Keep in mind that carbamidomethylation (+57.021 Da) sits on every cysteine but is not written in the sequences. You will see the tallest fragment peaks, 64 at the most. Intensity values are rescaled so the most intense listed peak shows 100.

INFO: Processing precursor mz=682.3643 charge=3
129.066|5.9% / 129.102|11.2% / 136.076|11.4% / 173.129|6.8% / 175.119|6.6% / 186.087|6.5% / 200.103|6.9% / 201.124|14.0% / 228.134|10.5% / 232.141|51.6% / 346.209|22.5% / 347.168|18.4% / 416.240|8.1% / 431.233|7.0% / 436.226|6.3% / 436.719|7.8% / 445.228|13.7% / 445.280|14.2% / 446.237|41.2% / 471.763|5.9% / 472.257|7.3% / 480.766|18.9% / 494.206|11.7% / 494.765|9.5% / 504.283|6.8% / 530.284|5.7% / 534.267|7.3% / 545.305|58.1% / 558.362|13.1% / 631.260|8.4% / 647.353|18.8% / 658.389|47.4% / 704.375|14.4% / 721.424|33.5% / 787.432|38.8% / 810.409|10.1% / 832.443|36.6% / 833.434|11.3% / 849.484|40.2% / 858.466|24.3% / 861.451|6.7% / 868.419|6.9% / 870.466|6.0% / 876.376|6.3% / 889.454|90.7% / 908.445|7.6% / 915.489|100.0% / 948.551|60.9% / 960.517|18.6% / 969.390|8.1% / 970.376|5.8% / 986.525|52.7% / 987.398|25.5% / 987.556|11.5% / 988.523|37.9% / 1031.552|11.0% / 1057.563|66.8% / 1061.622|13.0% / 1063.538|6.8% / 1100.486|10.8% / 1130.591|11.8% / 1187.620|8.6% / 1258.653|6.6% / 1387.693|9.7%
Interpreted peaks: y1 at 175.119; y2 at 232.141; y3 at 347.168; y4 at 446.237; y5 at 545.305; y6 at 658.389; y7 at 787.432; y8 at 858.466; y9 at 915.489; y10 at 986.525; y11 at 1057.563; b4 at 534.267; b5 at 647.353; b6 at 704.375; b8 at 889.454; b8^2 at 445.228; b9 at 988.523; b9^2 at 494.765; b10^2 at 530.284; b11 at 1130.591; b12 at 1187.620; b13 at 1258.653; b14 at 1387.693; b8-H2O^2 at 436.226; b8-NH3^2 at 436.719; internal-AG at 129.066; internal-GQ at 186.087; internal-AAG at 200.103; internal-GVA at 228.134; Imm-Y at 136.076
Candidates:
1. VRDYIGQGVAAGAELVVDGR (prob. 99%)
Modifications: none
Molecular formula: C88H145N27O29
Calculated monoisotopic mass: 2044.0702 Da
Precursor error: +0.4 ppm
Cleavages seen: 15 of 19
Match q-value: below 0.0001
Observed mass: 2044.071 Da
Stretches of unproven order: V1-Y4, Q7-G8
Looks chimeric with: VTDEGEGGNQIVQYLVAQK, 3+, precursor 683.35. Ions: b2 at 201.124; y3 at 346.209; y4 at 445.280; y5 at 558.362; b6 at 631.260; y6 at 721.424; y7 at 849.484; y8 at 948.551; b10 at 987.398; b11 at 1100.486

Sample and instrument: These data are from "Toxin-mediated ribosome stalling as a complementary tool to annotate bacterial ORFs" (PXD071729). The sample analysed here came from Mycobacterium tuberculosis H37Rv. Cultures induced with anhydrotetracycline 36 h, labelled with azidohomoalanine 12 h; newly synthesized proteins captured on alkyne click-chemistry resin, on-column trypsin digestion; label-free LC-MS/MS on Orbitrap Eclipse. Protease: trypsin. Acquired on Orbitrap Eclipse.